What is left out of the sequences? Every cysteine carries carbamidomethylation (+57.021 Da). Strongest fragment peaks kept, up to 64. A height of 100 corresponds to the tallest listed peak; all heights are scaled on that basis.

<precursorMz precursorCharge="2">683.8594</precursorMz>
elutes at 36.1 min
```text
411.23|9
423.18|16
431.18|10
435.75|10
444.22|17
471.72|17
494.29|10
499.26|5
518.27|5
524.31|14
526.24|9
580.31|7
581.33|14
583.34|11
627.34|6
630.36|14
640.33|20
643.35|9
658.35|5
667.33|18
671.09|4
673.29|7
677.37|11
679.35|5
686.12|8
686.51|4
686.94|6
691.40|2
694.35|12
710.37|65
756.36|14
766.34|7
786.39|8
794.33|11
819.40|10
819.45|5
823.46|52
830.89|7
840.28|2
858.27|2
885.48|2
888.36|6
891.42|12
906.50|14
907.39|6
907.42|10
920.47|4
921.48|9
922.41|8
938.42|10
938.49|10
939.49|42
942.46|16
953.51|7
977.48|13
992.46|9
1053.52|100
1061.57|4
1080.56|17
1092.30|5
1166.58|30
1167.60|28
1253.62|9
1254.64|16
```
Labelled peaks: 494.29: y(4) | 526.24: b(5)-H2O | 581.33: y(5) | 710.37: y(6) | 786.39: b(7) | 823.46: y(7) | 920.47: y(8)-H2O | 938.49: y(8) | 1053.52: y(9) | 1166.58: y(10) | 1253.62: y(11)
Ranked matches: {"LSIDDIESAYIK": 0.99}
Modifications: none
Calculated mass: 1365.7028 Da
Intensity explained: 37%

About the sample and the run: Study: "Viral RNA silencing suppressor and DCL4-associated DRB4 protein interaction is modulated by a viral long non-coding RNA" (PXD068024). The sample was prepared from Nicotiana benthamiana. The study searches for host protein partners of the beet necrotic yellow vein virus silencing suppressor p14 in Nicotiana benthamiana leaves. Partners were captured by anti-Flag immunoprecipitation of transiently expressed Flag-p14 (against untagged p14) and by TurboID proximity labelling of TurboID-EYFP-p14 (against TurboID-EYFP), three biological replicates per construct, followed by LC-MS/MS. Recorded for this sample: material: leaf; treatment: TurboID-EYFP-p14 (bait); extract: streptavidin enrichment of biotinylated proteins; dose: 200 µM biotin; time: 40 h post-infiltration plus 6 h biotin; method: timsTOF Pro 2, DDA. Proteins were subjected to digestion with trypsin.